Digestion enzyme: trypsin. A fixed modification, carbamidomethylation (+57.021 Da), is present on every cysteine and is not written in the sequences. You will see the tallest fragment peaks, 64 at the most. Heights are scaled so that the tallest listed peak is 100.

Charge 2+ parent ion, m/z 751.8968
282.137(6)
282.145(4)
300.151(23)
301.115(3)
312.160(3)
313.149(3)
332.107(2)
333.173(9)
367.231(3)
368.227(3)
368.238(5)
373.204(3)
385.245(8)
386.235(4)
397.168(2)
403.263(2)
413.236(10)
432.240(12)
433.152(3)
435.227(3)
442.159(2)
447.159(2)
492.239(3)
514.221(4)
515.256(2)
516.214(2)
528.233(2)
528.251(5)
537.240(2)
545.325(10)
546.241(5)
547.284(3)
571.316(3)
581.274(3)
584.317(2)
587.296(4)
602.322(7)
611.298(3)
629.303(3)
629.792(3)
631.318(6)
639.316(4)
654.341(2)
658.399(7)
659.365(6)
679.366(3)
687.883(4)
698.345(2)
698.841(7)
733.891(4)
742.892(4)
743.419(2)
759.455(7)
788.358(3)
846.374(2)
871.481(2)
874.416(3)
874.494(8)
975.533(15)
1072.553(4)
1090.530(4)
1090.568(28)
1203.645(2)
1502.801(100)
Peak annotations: 333.17 [y3], 432.24 [y4], 545.33 [y5], 658.40 [y6], 759.46 [y7], 874.49 [y8], 975.53 [y9], 1090.57 [y10], 1203.65 [y11], 602.32 [y11^2], 300.15 [b3], 413.24 [b4], 629.30 [b6], 1072.55 [y10-H2O], 282.15 [b3-H2O], 611.30 [b6-H2O], 385.25 [a4], 742.89 [parent-H2O^2], 332.11 [internal DTD], 433.15 [internal DTDT]
Candidates:
* EGLIDTDTLIVDAK, 99%
PTMs: none
Chemical formula: C65H111N15O25
Theoretical neutral mass: 1501.7876 Da
Precursor mass error: -5.7 ppm
Bonds covered: 9 of 13
Observed mass: 1501.779 Da
Residues whose order the peaks leave open: E1-L3, D12-K14